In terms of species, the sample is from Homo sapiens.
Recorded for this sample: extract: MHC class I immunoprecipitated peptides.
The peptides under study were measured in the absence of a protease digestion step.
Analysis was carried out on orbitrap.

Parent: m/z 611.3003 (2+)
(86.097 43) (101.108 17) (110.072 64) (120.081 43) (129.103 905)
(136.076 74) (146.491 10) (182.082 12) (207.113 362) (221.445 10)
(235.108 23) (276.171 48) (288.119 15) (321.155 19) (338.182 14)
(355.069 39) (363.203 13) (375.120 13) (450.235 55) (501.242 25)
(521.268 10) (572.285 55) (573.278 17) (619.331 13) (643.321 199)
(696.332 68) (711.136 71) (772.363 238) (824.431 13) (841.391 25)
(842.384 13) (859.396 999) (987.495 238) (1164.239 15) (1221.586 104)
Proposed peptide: SFKSEAAYRY 99%
PTMs: none
Theoretical neutral mass: 1220.5826 Da
Intensity explained: 66%
Backbone bonds with an ion: 8 of 9
Protein match: Zinc finger and BTB domain-containing protein 39 (ZBTB39, O15060)
Residues: 546-555
Organism: Homo sapiens
Precursor neutral mass: 1220.586 Da
Matched peaks: 182.082 [y(1)], 338.182 [y(2)], 501.242 [y(3)], 572.285 [y(4)], 643.321 [y(5)], 772.363 [y(6)], 859.396 [y(7)], 987.495 [y(8)], 235.108 [b(2)], 363.203 [b(3)], 450.235 [b(4)], 321.155 [y(2)-NH3], 841.391 [y(7)-H2O], 207.113 [a(2)], 1221.586 [precursor], 276.171 [internal FK], 288.119 [internal SEA], 101.108 [imm K], 120.081 [imm F], 136.076 [imm Y]